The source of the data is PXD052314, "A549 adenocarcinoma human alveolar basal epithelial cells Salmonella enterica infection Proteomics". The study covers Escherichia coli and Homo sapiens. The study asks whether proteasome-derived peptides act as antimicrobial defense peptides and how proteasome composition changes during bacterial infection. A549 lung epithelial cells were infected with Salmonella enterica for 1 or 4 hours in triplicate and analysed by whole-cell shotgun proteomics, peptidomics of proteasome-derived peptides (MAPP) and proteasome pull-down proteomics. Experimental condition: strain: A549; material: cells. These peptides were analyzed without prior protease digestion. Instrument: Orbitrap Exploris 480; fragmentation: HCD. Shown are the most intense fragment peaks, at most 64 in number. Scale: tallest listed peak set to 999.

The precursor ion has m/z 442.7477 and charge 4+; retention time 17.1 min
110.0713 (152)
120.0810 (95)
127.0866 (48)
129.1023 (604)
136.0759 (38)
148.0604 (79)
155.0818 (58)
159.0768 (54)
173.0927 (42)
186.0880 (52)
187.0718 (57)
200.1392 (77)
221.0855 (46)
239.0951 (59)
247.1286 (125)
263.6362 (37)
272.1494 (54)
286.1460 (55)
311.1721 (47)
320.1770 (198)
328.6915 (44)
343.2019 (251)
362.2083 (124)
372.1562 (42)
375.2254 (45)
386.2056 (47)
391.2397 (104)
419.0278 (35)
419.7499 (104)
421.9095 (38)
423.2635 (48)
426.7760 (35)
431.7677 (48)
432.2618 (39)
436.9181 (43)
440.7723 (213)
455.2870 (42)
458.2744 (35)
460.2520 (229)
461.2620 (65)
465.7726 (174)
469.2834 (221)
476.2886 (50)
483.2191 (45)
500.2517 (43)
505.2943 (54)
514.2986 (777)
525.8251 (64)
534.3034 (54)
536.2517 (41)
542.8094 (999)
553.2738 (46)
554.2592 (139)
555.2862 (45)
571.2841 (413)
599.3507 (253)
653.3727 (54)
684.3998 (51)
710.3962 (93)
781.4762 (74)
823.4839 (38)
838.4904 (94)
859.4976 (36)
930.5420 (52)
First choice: AKGEGQLGPAERAKKVE - 98%
Modifications: none | Molecular formula: C75H130N24O25 | Monoisotopic mass: 1766.9639 Da | Explained intensity: 55% | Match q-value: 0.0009 | Species: Homo sapiens | Observed mass: 1766.962 Da | Order taken from the database: A1-K2, G3-E4, G5-Q6, E11-K14
Explained peaks:
| m/z | ion |
|---|---|
| 120.08 | b3-H2O^2 |
| 127.09 | internal GP-CO |
| 148.06 | y1 |
| 155.08 | internal GP |
| 159.08 | internal GE-CO |
| 186.09 | internal GQ |
| 187.07 | internal GE |
| 200.14 | b2 |
| 247.13 | y2 |
| 286.15 | b6^2 |
| 343.20 | y9^3 |
| 362.21 | y10^3 |
| 375.23 | y3 |
| 386.21 | b4 |
| 465.77 | y8^2 |
| 505.29 | y9-H2O^2 |
| 514.30 | y9^2 |
| 542.81 | y10^2 |
| 553.27 | b6-H2O |
| 554.26 | b6-NH3 |
| 571.28 | b6 |
| 599.35 | y11^2 |
| 653.37 | internal PAERAK |
| 859.50 | y7 |
| 930.54 | y8 |